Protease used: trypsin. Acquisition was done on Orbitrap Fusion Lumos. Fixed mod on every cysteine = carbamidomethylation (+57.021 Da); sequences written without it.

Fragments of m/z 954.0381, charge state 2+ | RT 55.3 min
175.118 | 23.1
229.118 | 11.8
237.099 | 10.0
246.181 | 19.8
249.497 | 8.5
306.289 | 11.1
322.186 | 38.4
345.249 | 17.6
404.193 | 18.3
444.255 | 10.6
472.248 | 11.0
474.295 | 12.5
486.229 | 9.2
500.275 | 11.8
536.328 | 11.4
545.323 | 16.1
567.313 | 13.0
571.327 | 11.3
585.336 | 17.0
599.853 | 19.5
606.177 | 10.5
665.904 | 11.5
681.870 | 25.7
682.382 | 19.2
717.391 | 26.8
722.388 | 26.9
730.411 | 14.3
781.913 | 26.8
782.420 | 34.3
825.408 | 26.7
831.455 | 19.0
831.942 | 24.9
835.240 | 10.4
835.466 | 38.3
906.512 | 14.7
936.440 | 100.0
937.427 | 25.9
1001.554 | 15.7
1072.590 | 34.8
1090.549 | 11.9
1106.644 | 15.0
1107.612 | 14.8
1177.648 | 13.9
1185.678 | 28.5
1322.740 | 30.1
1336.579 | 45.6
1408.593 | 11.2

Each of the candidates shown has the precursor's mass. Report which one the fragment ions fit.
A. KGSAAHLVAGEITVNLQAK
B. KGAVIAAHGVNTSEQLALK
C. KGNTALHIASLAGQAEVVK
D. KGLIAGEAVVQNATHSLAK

Candidate C: KGNTALHIASLAGQAEVVK. b and y ions with a match: 2 for A, 0 for B, 20 for C and 0 for D.

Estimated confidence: 99%
Identified fragments: 246.18 (y2), 345.25 (y3), 474.30 (y4), 545.32 (y5), 730.41 (y7), 1001.55 (y10), 1072.59 (y11), 1185.68 (y12), 1322.74 (y13), 472.25 (b5), 585.34 (b6), 722.39 (b7), 835.47 (b8), 906.51 (b9), 1106.64 (b11), 1177.65 (b12), 681.87 (b14^2), 717.39 (b15^2), 781.91 (b16^2), 831.46 (b17^2), 567.31 (b6-H2O), 444.26 (a5), 229.12 (int(EV)), 322.19 (int(ALH)), 782.42 (b16^2 iso1)